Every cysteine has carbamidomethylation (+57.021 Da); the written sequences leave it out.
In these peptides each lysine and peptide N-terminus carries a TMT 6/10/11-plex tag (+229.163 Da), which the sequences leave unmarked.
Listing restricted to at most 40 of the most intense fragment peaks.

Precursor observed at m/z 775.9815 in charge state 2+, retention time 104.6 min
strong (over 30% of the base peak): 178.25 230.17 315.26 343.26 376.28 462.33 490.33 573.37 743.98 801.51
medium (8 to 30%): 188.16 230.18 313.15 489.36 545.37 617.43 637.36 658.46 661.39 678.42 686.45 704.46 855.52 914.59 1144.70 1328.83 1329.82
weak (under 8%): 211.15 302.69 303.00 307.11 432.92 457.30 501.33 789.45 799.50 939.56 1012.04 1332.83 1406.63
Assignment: IFM[+15.9949]LPSQIK
Certainty: 99%
Modified residues: oxidation on M3; Formula: C67[13C]8H125N13[15N]2O17S; Precursor mass error: +11.4 ppm; Intensity explained: 66%; Bond coverage: 8 of 8; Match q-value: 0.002; Taxon: Desulfitobacterium hafniense
Assigned peaks: 211.15 (internal-LP), 230.17 (intact tag), 313.15 (internal-PSQ), 315.26 (a1), 343.26 (b1), 376.28 (y1), 462.33 (a2), 489.36 (y2), 490.33 (b2), 573.37 (b3-CH4SO), 617.43 (y3), 637.36 (b3), 686.45 (y4-H2O), 704.46 (y4), 743.98 (prec-CH4SO++), 801.51 (y5), 914.59 (y6), 1144.70 (y8-CH4SO)

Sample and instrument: The specimen is from Desulfitobacterium hafniense DCB-2. The proteins had been digested by trypsin. MS/MS on Orbitrap Fusion Lumos, fragmentation by HCD.